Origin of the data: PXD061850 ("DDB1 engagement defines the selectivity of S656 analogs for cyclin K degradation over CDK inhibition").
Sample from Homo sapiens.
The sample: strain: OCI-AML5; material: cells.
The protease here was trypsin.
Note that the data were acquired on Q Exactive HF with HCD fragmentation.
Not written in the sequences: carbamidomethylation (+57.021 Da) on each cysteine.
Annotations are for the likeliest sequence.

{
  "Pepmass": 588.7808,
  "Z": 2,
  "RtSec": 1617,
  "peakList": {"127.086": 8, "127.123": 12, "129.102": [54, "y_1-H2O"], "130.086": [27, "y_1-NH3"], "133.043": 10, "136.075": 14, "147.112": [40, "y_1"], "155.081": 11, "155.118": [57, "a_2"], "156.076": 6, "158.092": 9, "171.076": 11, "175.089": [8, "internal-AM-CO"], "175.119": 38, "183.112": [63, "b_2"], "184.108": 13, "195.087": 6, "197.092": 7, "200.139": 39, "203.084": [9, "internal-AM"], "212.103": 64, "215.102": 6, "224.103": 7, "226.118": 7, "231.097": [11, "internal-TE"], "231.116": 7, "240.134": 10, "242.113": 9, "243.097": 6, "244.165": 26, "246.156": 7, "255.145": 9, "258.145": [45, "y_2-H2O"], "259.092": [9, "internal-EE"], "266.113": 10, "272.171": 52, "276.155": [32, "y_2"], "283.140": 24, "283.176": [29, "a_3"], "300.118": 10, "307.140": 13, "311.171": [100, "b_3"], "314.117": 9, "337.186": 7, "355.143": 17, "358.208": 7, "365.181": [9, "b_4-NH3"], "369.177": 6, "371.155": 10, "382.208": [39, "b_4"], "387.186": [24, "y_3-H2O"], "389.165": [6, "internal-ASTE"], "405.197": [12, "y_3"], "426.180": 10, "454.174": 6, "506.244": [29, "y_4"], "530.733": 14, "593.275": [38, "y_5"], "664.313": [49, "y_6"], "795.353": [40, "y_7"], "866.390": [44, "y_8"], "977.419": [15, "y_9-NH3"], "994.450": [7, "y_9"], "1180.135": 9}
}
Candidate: (+26.02)-VGQAMASTEEK
How sure: high, 90%
Calculated monoisotopic mass: 1175.5492 Da; Precursor mass error: -1.9 ppm; Share of listed intensity explained: 59%; Bond coverage: 9 of 10; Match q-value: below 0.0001; From protein: Dolichyl-diphosphooligosaccharide--protein glycosyltransferase subunit STT3A (STT3A, P46977); Protein positions: 555-565; Organism: Homo sapiens; Precursor neutral mass: 1175.547 Da; Order taken from the database: V1-G2